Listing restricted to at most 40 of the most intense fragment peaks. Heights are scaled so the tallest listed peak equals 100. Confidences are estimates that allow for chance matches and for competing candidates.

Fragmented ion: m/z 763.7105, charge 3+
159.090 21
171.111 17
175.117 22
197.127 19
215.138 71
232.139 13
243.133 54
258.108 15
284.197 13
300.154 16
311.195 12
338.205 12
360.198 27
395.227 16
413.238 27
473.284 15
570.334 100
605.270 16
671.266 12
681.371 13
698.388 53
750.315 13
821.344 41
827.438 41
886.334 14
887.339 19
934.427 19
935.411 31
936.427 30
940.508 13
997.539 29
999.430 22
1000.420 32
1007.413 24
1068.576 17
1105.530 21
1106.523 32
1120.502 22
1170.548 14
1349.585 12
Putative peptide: ADAPAHEEWLTAGLEQPLGAGR
Est. probability: 99%
Modifications: none | Molecular formula: C100H153N29O33 | Cleavages seen: 14 of 21 | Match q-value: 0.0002 | Source protein: Rhodanese domain-containing protein (NITMOv2_1005, A0A0K2GA36) | Protein positions: 588-609 | Protein's organism: Nitrospira moscoviensis | Order not fixed by the main ion series: A1-A3, P4-E8, G19-A20
Labelled peaks: immonium W (159.090), internal-GL (171.111), y1 (175.117), internal-LT-H2O (197.127), internal-LT (215.138), y2 (232.139), internal-LE (243.133), b3 (258.108), internal-GLE (300.154), y4 (360.198), y5 (473.284), y6 (570.334), y7-NH3 (681.371), y7 (698.388), internal-PAHEEW (750.315), b8 (821.344), y8 (827.438), y9 (940.508), y10 (997.539), b9 (1007.413), y11 (1068.576), b10 (1120.502)

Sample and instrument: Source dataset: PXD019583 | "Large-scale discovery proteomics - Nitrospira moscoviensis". Taxon: Nitrospira moscoviensis. The digestion used trypsin. Instrument = Q Exactive.